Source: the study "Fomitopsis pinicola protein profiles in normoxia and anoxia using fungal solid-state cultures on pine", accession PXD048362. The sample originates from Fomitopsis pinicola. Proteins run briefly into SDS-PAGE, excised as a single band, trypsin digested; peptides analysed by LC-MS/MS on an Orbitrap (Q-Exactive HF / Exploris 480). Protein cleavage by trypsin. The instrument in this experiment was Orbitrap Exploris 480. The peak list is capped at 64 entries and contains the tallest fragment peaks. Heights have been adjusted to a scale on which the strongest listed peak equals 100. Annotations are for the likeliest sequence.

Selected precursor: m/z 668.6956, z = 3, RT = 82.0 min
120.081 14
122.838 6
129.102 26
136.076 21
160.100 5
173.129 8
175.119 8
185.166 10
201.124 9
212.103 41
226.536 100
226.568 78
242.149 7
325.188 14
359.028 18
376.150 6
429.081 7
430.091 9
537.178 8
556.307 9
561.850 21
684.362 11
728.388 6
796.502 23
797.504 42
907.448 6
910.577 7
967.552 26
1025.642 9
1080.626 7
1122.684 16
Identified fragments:
* 175.119 = y1
* 556.307 = y4
* 684.362 = y5
* 967.552 = y8
* 1080.626 = y9
* 728.388 = y12 2+
* 136.076 = Y immonium
Best candidate: KVGYTPDYIGLLQHIMR
How sure: high, 90%
Precursor error: -0.6 ppm; Intensity explained: 15%; Bond coverage: 6 of 16; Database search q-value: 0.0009; Protein match: Clathrin heavy chain (FOMPIDRAFT_98027, S8FRR9); Order taken from the database: K1-T5, P6-Y8, G10-L12, H14-M16